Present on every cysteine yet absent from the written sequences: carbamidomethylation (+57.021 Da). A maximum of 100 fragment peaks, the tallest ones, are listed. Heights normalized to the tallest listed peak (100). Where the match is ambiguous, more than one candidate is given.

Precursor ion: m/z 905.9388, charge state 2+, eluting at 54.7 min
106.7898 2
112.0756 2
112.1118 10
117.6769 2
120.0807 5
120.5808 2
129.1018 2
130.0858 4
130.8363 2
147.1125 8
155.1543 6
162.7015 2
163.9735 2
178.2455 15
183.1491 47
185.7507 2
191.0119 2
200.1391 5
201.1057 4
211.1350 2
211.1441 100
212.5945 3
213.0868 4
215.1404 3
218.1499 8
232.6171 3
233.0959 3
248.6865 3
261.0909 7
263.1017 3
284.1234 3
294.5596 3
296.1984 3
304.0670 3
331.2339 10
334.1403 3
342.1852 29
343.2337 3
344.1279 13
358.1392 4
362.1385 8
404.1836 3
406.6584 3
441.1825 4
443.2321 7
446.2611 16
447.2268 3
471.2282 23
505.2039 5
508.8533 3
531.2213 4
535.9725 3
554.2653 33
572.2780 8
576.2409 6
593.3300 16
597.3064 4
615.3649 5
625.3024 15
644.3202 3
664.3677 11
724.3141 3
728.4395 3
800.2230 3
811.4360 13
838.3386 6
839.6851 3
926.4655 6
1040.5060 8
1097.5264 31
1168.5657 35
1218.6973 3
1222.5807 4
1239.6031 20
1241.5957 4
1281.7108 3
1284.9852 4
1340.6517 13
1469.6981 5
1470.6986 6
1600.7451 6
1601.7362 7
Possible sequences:
  (+26)-IAMETAAGNDFAFDLAK - very likely, 85%
  another sequence or form - long shot, 15%
Mods: an acetaldehyde adduct on the N-terminus
Error: +1.3 ppm
Bonds covered: 15 of 16
Measured neutral mass: 1809.863 Da
Residues whose order the peaks leave open: I1-A2
Peaks accounted for: {"b2": 211.1441, "a2": 183.1491, "y11": 1168.5657, "b5-H2O": 554.2653, "y10": 1097.5264, "b3": 342.1852, "b4": 471.2282, "y12": 1239.6031, "y4": 446.2611, "y5": 593.3300, "b6-H2O": 625.3024, "y7": 811.4360, "y13": 1340.6517, "internal-MET-H2O": 344.1279, "y6": 664.3677, "a1": 112.1118, "y3": 331.2339, "internal-MET": 362.1385, "y9": 1040.5060, "b5": 572.2780, "y2": 218.1499, "y1": 147.1125, "a4": 443.2321, "internal-ME": 261.0909, "y15 iso1": 1601.7362, "y8": 926.4655, "y15": 1600.7451, "y14 iso1": 1470.6986, "imm F": 120.0807, "y14": 1469.6981, "y2-H2O": 200.1391, "internal-AGND": 358.1392, "y1-NH3": 130.0858, "y12-NH3": 1222.5807, "internal-ME-CO": 233.0959, "internal-AFDL": 447.2268, "internal-DFA": 334.1403, "internal-DF": 263.1017, "y1-H2O": 129.1018}

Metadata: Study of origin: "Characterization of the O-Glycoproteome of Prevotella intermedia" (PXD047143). organism=Prevotella intermedia ATCC 25611 = DSM 20706. Experimental condition: strain: ATCC 25611. Protease: trypsin. The spectra come from Orbitrap Fusion Lumos, and fragmentation was by HCD.